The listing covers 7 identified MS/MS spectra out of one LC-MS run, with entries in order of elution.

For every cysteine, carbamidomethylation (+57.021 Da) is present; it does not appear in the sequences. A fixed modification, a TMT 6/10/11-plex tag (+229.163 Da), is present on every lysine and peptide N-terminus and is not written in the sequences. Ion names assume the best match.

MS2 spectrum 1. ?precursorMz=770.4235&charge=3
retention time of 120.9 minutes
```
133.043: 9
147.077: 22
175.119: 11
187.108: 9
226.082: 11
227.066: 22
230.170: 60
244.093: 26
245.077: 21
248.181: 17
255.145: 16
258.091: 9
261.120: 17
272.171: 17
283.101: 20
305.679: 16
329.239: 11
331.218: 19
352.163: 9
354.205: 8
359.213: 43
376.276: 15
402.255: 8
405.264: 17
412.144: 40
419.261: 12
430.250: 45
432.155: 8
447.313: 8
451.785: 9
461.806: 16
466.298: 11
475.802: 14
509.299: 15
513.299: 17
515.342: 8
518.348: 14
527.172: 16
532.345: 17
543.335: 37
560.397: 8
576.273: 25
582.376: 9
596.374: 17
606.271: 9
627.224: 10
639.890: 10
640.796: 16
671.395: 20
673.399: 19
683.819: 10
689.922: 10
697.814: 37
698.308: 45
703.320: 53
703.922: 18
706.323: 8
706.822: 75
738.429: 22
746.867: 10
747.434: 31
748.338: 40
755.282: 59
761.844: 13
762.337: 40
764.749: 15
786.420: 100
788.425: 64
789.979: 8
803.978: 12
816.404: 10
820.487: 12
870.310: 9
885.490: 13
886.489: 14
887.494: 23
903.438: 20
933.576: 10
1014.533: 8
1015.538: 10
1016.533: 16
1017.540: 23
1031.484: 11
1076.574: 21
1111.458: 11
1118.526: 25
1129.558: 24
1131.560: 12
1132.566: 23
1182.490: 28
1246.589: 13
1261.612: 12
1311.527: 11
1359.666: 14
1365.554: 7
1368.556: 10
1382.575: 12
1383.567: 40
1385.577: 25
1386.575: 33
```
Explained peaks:
175.119,y1
272.171,y2
606.271,y5
703.320,y6
352.163,y6²⁺
816.404,y7
903.438,y8
1118.526,y10
1246.589,y11
1359.666,y12
419.261,b6²⁺
475.802,b7²⁺
532.345,b8²⁺
596.374,b9²⁺
639.890,b10²⁺
703.922,b11²⁺
747.434,b12²⁺
803.978,b13²⁺
255.145,y2-NH3
513.299,b3-NH3
305.679,b4-NH3²⁺
354.205,b5-NH3²⁺
820.487,b6-NH3
933.576,b7-NH3
738.429,b12-H2O²⁺
764.749,p-NH3³⁺
432.155,int PCSS
133.043,C(cam) immonium
230.170,intact tag
Sequence: GSRPPLILQSQSLPCSSPR (0.99)
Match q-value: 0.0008
Species: Homo sapiens

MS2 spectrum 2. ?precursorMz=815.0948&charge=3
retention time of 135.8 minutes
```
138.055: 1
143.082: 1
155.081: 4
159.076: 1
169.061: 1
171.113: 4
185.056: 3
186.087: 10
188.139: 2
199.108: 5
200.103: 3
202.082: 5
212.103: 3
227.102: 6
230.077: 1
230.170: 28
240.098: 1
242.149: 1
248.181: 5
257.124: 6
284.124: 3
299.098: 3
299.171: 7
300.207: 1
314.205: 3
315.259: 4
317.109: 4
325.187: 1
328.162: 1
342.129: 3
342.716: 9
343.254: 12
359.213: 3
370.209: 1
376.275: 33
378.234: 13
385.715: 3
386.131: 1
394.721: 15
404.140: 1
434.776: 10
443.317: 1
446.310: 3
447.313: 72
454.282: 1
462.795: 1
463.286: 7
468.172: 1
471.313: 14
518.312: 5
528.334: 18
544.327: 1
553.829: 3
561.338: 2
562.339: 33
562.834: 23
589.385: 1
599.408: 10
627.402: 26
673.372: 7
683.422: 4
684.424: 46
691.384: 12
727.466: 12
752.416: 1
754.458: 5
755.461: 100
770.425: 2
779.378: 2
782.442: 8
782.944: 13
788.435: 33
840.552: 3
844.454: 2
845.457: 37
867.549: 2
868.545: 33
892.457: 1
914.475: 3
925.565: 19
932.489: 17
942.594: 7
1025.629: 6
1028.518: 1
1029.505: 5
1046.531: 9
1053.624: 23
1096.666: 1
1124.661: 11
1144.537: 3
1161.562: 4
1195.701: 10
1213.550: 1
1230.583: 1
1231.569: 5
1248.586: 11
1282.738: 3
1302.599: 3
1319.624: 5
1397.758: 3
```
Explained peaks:
376.275,y1
447.313,y2
562.339,y3
691.384,y4
788.435,y5
394.721,y5²⁺
845.457,y6
932.489,y7
1046.531,y8
1161.562,y9
1248.586,y10
1319.624,y11
343.254,b1
471.313,b2
528.334,b3
627.402,b4
684.424,b5
755.461,b6
868.545,b7
925.565,b8
1053.624,b9
1124.661,b10
1195.701,b11
1282.738,b12
1397.758,b13
544.327,y3-H2O
673.372,y4-H2O
770.425,y5-H2O
385.715,y5-H2O²⁺
914.475,y7-H2O
1028.518,y8-H2O
1029.505,y8-NH3
1144.537,y9-NH3
1230.583,y10-H2O
1231.569,y10-NH3
1302.599,y11-NH3
779.378,y14-H2O²⁺
454.282,b2-NH3
315.259,a1
443.317,a2
599.408,a4
727.466,a6
840.552,a7
1025.629,a9
1096.666,a10
143.082,int AA
155.081,int GP
159.076,int AS
171.113,int LG
186.087,int QG
199.108,int PE-CO
200.103,int QA
202.082,int NS
227.102,int PE
230.077,int DN
242.149,int GAL
257.124,int GQA
284.124,int GPE
299.098,int SDN-H2O
299.171,int LGQ
317.109,int SDN
328.162,int GQAA
342.129,int PED
370.209,int ALGQ
404.140,int SDNS
230.170,intact tag
Sequence: LQGVGALGQAASDNSGPEDAK (0.90)
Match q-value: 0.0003

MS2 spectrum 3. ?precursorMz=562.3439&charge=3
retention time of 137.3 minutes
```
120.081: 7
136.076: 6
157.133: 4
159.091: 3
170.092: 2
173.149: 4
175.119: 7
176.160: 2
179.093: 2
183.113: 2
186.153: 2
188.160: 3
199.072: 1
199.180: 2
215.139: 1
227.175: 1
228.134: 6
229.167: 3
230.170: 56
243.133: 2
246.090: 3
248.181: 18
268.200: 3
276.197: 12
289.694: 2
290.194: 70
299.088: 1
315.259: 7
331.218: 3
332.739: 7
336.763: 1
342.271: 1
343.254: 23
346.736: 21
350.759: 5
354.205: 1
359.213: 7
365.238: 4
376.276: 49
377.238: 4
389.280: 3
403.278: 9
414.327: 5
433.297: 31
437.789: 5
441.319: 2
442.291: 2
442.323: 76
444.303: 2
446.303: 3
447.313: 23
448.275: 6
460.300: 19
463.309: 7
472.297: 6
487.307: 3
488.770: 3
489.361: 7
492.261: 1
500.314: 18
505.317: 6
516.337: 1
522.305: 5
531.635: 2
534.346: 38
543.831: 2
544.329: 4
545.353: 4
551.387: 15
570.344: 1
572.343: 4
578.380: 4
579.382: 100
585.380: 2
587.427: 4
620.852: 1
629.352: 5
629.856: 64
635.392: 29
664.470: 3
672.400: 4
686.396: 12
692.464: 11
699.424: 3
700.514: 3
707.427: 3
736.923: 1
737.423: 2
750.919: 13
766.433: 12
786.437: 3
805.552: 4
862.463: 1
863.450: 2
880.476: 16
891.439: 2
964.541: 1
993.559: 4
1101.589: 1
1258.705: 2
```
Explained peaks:
376.276,y1
447.313,y2
534.346,y3
635.392,y4
766.433,y5
880.476,y6
993.559,y7
343.254,b1
442.323,b2
579.382,b3
290.194,b3²⁺
692.464,b4
346.736,b4²⁺
805.552,b5
403.278,b5²⁺
460.300,b6²⁺
516.337,y3-H2O
862.463,y6-H2O
863.450,y6-NH3
488.770,y7-NH3²⁺
315.259,a1
414.327,a2
551.387,a3
664.470,a4
199.180,int IL-CO
227.175,int IL
228.134,int LN
246.090,int NM
230.170,intact tag
Sequence: IVHILNMTSAK (0.99)
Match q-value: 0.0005
Species: Homo sapiens

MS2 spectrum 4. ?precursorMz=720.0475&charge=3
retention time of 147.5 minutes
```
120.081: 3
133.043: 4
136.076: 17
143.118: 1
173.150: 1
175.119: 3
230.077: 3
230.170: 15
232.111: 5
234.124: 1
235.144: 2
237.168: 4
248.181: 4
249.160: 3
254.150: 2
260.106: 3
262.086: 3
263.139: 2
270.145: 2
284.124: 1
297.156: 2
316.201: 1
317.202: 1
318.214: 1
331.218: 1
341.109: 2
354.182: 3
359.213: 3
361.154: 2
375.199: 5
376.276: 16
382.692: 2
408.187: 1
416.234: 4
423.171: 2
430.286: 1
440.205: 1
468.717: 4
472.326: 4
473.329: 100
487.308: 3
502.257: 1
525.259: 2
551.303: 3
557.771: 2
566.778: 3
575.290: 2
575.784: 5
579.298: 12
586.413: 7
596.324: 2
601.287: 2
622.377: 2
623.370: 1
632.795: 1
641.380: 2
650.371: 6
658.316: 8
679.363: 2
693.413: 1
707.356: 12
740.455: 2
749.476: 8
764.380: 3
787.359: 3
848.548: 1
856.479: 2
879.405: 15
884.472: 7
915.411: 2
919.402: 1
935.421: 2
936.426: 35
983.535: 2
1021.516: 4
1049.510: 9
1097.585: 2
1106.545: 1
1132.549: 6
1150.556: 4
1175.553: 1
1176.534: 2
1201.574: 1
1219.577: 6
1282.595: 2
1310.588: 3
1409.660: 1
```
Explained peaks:
376.276,y1
473.329,y2
237.168,y2²⁺
586.413,y3
749.476,y4
848.548,y5
359.213,b1
416.234,b2
579.298,b3
707.356,b4
764.380,b5
879.405,b6
936.426,b7
1049.510,b8
1150.556,b9
1310.588,b10
1409.660,b11
919.402,b7-NH3
1132.549,b9-H2O
331.218,a1
551.303,a3
679.363,a4
1021.516,a8
1282.595,a10
230.077,int GDG
232.111,int CV-CO
235.144,int VY-CO
260.106,int CV
262.086,int TC
263.139,int VY
361.154,int TCV
423.171,int CVY
133.043,C(cam) immonium
136.076,Y immonium
230.170,intact tag
Sequence: EGYQGDGLTCVYIPK (0.99)
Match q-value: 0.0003
Species: Homo sapiens

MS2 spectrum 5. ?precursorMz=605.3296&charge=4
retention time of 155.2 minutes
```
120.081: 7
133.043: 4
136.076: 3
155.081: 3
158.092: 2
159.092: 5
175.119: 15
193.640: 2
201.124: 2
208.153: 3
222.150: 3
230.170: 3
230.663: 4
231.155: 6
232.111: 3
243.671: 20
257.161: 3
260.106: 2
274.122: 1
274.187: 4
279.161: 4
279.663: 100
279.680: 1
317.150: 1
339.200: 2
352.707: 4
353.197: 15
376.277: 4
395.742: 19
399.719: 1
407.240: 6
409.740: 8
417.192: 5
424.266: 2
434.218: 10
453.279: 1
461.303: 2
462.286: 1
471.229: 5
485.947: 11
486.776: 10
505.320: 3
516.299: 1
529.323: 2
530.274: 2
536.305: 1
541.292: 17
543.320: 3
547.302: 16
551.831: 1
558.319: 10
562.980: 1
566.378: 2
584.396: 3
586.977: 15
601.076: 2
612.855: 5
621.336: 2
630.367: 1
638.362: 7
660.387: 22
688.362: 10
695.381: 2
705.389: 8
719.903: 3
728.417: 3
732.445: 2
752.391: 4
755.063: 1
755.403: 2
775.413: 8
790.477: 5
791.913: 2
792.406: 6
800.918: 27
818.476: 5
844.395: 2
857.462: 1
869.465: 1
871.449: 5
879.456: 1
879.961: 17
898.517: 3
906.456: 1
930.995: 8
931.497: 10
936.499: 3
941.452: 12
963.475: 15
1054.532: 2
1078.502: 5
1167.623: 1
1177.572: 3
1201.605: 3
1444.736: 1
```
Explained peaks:
175.119,y1
274.187,y2
434.218,y3
547.302,y4
660.387,y5
775.413,y6
906.456,y7
963.475,y8
1078.502,y9
1177.572,y10
752.391,y13²⁺
800.918,y14²⁺
857.462,y15²⁺
930.995,y16²⁺
193.640,b1²⁺
222.150,b2²⁺
558.319,b3
279.663,b3²⁺
705.389,b4
353.197,b4²⁺
818.476,b5
409.740,b5²⁺
486.776,b7²⁺
543.320,b8²⁺
728.417,b11²⁺
485.947,b11³⁺
879.961,b14²⁺
586.977,b14³⁺
936.499,b15²⁺
158.092,y1-NH3
257.161,y2-NH3
417.192,y3-NH3
530.274,y4-NH3
791.913,y14-H2O²⁺
792.406,y14-NH3²⁺
541.292,b3-NH3
688.362,b4-NH3
612.855,b9-NH3²⁺
719.903,b11-NH3²⁺
871.449,b14-NH3²⁺
790.477,a5
601.076,p-NH3⁴⁺
155.081,int PG
232.111,int CV-CO
260.106,int CV
274.122,int LC
424.266,int PGLR
638.362,int PGLRVD
120.081,F immonium
133.043,C(cam) immonium
230.170,intact tag
931.497,y16²⁺ isotope
Sequence: RGDFIPGLRVDGMDILCVR (0.99)
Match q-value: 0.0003
Species: Homo sapiens

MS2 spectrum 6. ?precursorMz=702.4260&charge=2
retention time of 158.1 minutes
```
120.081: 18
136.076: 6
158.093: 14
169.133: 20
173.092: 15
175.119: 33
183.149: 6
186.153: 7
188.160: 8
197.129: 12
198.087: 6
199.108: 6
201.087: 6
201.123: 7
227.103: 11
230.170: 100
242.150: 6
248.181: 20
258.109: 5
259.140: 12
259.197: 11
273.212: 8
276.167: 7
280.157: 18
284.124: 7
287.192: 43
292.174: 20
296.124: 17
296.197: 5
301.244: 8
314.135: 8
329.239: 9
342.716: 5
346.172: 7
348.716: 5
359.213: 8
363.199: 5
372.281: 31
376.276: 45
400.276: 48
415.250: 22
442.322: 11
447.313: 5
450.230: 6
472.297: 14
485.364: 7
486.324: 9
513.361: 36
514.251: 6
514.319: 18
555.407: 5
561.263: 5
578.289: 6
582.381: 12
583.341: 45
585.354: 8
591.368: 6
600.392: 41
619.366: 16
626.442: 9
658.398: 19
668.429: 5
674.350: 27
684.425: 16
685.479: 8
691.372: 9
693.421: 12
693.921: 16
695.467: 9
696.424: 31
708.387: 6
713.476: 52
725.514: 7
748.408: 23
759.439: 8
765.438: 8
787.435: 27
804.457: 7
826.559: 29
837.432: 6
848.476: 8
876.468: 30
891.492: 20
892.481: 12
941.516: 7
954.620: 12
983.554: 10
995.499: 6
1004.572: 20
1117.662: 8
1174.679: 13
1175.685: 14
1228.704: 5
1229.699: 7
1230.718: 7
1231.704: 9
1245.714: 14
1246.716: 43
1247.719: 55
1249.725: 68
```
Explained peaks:
175.119,y1
276.167,y2
363.199,y3
450.230,y4
578.289,y5
691.372,y6
804.457,y7
891.492,y8
1004.572,y9
1117.662,y10
287.192,b1
400.276,b2
513.361,b3
600.392,b4
713.476,b5
826.559,b6
954.620,b7
158.093,y1-NH3
259.140,y2-NH3
346.172,y3-NH3
561.263,y5-NH3
674.350,y6-NH3
787.435,y7-NH3
582.381,b4-H2O
695.467,b5-H2O
259.197,a1
372.281,a2
485.364,a3
685.479,a5
693.421,p-H2O²⁺
230.170,intact tag
693.921,p-H2O²⁺ isotope
Sequence: GILSLIQSSTR (0.99)
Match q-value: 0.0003
Species: Homo sapiens

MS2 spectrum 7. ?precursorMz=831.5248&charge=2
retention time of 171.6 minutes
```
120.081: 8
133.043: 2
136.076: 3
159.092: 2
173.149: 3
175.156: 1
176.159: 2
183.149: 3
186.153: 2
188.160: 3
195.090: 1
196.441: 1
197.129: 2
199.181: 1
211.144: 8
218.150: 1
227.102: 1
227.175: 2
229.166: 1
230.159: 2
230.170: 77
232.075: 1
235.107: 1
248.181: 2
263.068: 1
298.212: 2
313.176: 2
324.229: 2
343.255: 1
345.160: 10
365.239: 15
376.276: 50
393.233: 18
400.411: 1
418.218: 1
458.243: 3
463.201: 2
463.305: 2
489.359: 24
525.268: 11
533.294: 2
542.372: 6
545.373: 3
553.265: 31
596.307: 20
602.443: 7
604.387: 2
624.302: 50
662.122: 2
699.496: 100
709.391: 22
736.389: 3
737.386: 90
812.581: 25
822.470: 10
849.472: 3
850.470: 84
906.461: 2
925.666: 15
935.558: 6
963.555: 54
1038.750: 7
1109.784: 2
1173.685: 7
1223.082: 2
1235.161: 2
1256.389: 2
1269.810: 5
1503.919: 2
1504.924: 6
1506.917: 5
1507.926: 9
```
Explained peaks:
376.276,y1
489.359,y2
602.443,y3
699.496,y4
812.581,y5
925.666,y6
1038.750,y7
1109.784,y8
1269.810,y9
393.233,b1
553.265,b2
624.302,b3
737.386,b4
850.470,b5
963.555,b6
1173.685,b8
365.239,a1
525.268,a2
596.307,a3
709.391,a4
822.470,a5
935.558,a6
183.149,int LP-CO
199.181,int LL-CO
211.144,int LP
227.175,int LL
232.075,int CA
298.212,int ALL
324.229,int LLP
345.160,int CAL
458.243,int CALL
133.043,C(cam) immonium
136.076,Y immonium
230.170,intact tag
Sequence: YCALLLPLLK (0.99)
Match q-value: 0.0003
Species: Homo sapiens

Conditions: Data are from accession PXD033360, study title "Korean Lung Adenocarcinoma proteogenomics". Origin (species): Homo sapiens. Experimental condition: material: lung tissue; clinical group: never-smoker lung adenocarcinoma without EGFR or ALK alteration; extract: tryptic peptides, high-pH reversed-phase fraction, global proteome; fraction: 10. Enzyme used for proteolysis: trypsin. The instrument was Q Exactive, and the fragmentation method was HCD.